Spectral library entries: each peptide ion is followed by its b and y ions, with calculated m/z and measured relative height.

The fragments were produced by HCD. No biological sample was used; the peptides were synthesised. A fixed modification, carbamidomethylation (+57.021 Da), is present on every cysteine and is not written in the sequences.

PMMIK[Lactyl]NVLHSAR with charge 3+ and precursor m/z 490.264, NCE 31
175.119	35	y1
229.101	55	b2
235.627	22	y4²⁺
246.156	12	y2
292.169	2	y5²⁺
333.188	47	y3
337.174	13	b5²⁺
341.703	4	y6²⁺
360.141	23	b3
394.196	8	b6²⁺
398.725	4	y7²⁺
443.730	3	b7²⁺
470.247	100	y4
473.225	31	b4
498.783	44	y8²⁺
555.325	32	y9²⁺
568.801	4	b9²⁺
583.331	78	y5
620.845	65	y10²⁺
673.341	10	b5
686.365	31	y11²⁺
787.384	11	b6
796.442	60	y7
886.453	6	b7
996.559	38	y8
999.537	1	b8
1109.643	7	y9
1240.683	3	y10

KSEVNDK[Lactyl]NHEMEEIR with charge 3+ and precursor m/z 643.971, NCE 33
173.092	14	b3²⁺
175.119	100	y1
216.134	5	b2
288.203	74	y2
345.177	12	b3
417.246	9	y3
444.245	6	b4
472.219	18	y7²⁺
529.240	8	y8²⁺
546.288	17	y4
562.770	16	b9²⁺
627.291	34	b10²⁺
629.298	24	y9²⁺
673.315	14	b6
677.329	46	y5
686.812	12	y10²⁺
743.833	44	y11²⁺
793.367	38	y12²⁺
806.371	52	y6
821.854	17	b13²⁺
857.889	21	y13²⁺
901.405	96	y14²⁺
943.430	23	y7
1057.473	29	y8
1257.589	8	y9
1372.616	12	y10
1486.659	13	y11

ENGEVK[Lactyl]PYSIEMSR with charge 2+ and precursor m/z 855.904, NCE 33
175.119	6	y1
244.093	3	b2
262.151	2	y2
301.114	5	b3
393.191	4	y3
430.157	5	b4
491.737	1	y8²⁺
522.234	4	y4
529.225	1	b5
591.795	3	y9²⁺
635.318	3	y5
722.350	6	y6
885.413	5	y7
982.466	100	y8
1182.582	27	y9
1281.651	11	y10
1410.693	2	y11
1467.715	2	y12

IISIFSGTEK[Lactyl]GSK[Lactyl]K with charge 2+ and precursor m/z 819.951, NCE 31
147.113	13	y1
227.175	83	b2
314.207	73	b3
347.229	15	y2
427.292	7	b4
434.261	14	y3
489.759	1	y8²⁺
491.282	44	y4
533.275	4	y9²⁺
574.360	1	b5
574.814	1	b10²⁺
603.324	1	b11²⁺
606.809	16	y10²⁺
661.392	3	b6
663.351	1	y11²⁺
691.398	32	y5
763.409	3	y13²⁺
921.489	17	y7
948.504	2	b9
978.510	52	y8
1065.542	96	y9
1148.620	1	b10
1212.611	100	y10
1325.695	16	y11
1412.727	80	y12
1525.811	4	y13

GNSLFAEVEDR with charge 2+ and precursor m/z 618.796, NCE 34
172.072	7	b2
175.119	100	y1
259.104	7	b3
290.146	10	y2
518.257	8	y4
590.286	14	y10²⁺
590.293	14	b6
647.299	8	y5
718.337	33	y6
719.336	16	b7
865.405	43	y7
978.489	6	y8

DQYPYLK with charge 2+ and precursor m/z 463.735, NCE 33
147.113	37	y1
244.093	68	b2
260.197	43	y2
260.660	7	y4²⁺
407.156	3	b3
423.260	22	y3
520.313	100	y4
683.376	47	y5

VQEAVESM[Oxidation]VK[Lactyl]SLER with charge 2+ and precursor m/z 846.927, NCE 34
175.119	81	y1
228.134	100	b2
357.177	45	b3
428.214	26	b4
504.278	43	y4
527.282	16	b5
704.394	44	y5
1037.530	34	y8
1166.572	64	y9
1265.641	35	y10
1336.678	26	y11
1465.720	29	y12

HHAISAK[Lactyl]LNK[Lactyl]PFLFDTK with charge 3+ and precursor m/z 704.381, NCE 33
147.113	29	y1
248.160	35	y2
275.125	32	b2
346.162	11	b3
363.187	16	y3
409.219	18	b7²⁺
434.234	7	y7²⁺
459.246	16	b4
510.256	26	y4
534.292	7	y8²⁺
617.315	19	b6
622.841	15	b10²⁺
623.340	41	y5
770.408	12	y6
817.432	38	b7
867.461	100	y7
930.516	15	b8
1044.558	25	b9
1067.577	14	y8
1181.620	10	y9
1244.675	7	b10
1294.704	7	y10

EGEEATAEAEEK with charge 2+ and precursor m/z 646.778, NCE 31
147.113	100	y1
187.071	45	b2
276.155	41	y2
316.114	30	b3
389.185	15	y7²⁺
405.198	24	y3
445.157	11	b4
476.235	53	y4
605.278	40	y5
617.241	1	b6
676.315	41	y6
688.278	5	b7
777.362	84	y7
817.321	1	b8
848.400	54	y8
888.358	2	b9
977.442	26	y9
1017.401	1	b10
1106.485	3	y10

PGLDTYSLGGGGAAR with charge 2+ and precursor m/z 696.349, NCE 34
155.081	30	b2
175.119	100	y1
246.156	20	y2
268.166	15	b3
383.193	32	b4
454.733	10	y10²⁺
545.279	31	y7
658.363	10	y8
745.395	36	y9
908.458	65	y10
1009.506	23	y11
1124.533	27	y12
1237.617	11	y13
1294.639	13	y14

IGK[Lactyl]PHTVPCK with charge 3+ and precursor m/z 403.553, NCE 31
147.113	100	y1
171.113	14	b2
303.174	10	b5²⁺
353.698	10	b6²⁺
371.229	15	b3
419.716	8	y7²⁺
468.282	1	b4
531.774	24	b9²⁺
548.284	11	y9²⁺
604.312	2	y5
706.388	1	b6
805.457	5	b7

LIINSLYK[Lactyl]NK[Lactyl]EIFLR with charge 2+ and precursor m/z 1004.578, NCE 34
175.119	29	y1
227.175	48	b2
288.203	14	y2
340.259	6	b3
435.271	35	y3
454.302	3	b4
541.334	7	b5
548.355	17	y4
654.419	2	b6
677.398	16	y5
677.872	3	y9²⁺
877.514	17	y6
991.557	56	y7
1191.673	64	y8
1354.737	100	y9
1467.821	29	y10
1554.853	37	y11
1668.896	34	y12
1781.980	14	y13

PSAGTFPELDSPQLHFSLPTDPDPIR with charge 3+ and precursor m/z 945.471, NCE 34
175.119	12	y1
185.092	12	b2
256.129	8	b3
288.203	2	y2
299.171	1	y5²⁺
313.151	11	b4
385.256	95	y3
414.198	8	b5
561.267	8	b6
597.336	100	y5
697.857	2	y12²⁺
712.362	2	y6
787.362	1	b8
789.383	1	b15²⁺
813.410	1	y7
866.954	4	y15²⁺
900.446	1	b9
906.434	1	b17²⁺
910.463	40	y8
910.471	40	y16²⁺
967.984	2	y17²⁺
1015.473	3	b10
1023.547	6	y9
1024.526	5	y18²⁺
1110.579	18	y10
1119.539	1	b21²⁺
1137.574	16	y20²⁺
1211.108	3	y21²⁺
1257.647	19	y11
1290.142	1	y23²⁺
1325.661	3	y24²⁺
1327.616	1	b13
1394.706	13	y12
1440.701	2	b14
1507.790	3	y13
1635.849	1	y14
1732.902	4	y15
1819.934	2	y16